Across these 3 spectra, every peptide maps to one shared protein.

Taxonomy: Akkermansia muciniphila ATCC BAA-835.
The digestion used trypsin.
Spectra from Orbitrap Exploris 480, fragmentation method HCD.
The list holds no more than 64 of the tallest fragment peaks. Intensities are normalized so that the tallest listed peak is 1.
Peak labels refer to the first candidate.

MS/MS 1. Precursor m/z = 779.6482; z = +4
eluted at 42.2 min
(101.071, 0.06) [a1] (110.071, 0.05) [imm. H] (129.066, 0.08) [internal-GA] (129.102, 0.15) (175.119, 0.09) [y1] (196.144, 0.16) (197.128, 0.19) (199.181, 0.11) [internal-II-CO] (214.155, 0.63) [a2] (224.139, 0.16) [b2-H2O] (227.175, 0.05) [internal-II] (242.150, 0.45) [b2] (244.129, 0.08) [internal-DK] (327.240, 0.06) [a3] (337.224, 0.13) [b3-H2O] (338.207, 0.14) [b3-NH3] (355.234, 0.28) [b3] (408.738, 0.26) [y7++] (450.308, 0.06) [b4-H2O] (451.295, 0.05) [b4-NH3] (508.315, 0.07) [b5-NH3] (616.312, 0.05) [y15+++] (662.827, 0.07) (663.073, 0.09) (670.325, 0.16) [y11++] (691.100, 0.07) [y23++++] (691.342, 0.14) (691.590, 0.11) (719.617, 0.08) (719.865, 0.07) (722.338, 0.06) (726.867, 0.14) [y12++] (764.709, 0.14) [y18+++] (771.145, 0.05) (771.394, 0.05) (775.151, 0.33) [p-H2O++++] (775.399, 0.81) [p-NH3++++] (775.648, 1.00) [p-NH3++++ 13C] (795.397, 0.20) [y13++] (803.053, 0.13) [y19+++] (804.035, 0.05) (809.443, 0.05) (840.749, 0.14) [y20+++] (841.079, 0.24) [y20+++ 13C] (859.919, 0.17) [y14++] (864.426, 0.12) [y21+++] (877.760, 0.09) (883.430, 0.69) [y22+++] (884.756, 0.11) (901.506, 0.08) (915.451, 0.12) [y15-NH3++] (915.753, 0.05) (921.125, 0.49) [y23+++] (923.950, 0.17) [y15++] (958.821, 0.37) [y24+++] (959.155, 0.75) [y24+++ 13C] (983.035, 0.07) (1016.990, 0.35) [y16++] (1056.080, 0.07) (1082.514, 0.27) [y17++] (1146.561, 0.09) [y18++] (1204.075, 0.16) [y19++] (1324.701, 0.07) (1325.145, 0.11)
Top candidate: QIILGAIDKMWQEHLYNMDSLREGVR
Estimated confidence: very high

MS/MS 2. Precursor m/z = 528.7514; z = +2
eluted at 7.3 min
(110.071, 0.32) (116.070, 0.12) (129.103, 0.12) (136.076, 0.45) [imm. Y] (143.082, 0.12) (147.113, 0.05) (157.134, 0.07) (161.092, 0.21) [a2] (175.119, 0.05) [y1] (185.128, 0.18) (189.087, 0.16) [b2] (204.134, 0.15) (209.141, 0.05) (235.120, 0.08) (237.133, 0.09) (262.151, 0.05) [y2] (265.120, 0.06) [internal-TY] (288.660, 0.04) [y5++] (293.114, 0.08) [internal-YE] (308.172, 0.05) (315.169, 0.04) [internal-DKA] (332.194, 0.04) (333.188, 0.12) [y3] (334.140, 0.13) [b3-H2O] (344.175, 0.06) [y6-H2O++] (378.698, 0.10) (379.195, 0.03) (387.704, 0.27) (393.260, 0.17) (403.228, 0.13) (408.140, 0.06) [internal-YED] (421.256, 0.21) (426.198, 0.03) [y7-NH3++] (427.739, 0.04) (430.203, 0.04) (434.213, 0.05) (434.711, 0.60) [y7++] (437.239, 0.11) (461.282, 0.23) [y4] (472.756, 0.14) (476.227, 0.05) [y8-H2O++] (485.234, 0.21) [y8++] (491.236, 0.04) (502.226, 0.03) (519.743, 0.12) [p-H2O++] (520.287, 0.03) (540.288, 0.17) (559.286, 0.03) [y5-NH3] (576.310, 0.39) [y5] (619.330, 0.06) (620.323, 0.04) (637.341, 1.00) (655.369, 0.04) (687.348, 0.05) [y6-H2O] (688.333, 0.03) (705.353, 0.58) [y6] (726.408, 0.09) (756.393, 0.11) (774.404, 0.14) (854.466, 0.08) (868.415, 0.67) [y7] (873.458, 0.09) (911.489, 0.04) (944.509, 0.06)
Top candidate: STYEDKASR
Estimated confidence: very high
Likely interfering peptide: LAVHPHAQGK/2 at m/z 529.30, with y1 (147.11), b2 (185.13), y2 (204.13), y3 (332.19), y4 (403.23), b4 (421.26), y5 (540.29), y6 (637.34), b6 (655.37), b7 (726.41), y7 (774.40), b8 (854.47), b9 (911.49), y9 (944.51)

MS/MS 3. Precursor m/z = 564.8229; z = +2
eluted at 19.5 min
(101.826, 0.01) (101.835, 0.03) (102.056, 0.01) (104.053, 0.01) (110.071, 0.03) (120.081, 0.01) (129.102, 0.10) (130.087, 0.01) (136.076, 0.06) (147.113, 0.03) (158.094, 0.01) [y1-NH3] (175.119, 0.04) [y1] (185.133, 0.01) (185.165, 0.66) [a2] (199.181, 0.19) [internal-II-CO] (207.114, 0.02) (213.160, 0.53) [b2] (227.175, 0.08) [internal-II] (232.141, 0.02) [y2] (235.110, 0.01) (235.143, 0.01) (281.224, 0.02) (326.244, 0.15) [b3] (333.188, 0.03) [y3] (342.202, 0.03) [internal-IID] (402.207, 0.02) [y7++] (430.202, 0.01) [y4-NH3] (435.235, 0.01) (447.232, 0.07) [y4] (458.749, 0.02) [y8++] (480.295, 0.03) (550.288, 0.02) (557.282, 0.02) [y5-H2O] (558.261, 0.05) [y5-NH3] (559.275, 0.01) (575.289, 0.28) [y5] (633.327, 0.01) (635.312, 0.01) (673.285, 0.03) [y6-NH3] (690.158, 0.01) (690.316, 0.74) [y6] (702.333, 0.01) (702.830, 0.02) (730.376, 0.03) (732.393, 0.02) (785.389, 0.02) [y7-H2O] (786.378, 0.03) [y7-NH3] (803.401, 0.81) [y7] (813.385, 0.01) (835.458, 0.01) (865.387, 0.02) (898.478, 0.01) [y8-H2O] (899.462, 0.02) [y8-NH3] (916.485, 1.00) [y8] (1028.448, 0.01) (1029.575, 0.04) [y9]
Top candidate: VIIIDQNTGR
Estimated confidence: very high

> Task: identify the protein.
Protein translocase subunit SecA (secA, B2UPV6).

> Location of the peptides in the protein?
VIIIDQNTGR (506-515), STYEDKASR (887-895), QIILGAIDKMWQEHLYNMDSLREGVR (907-932).

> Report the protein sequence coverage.
4%, that is 45 of 1117 residues.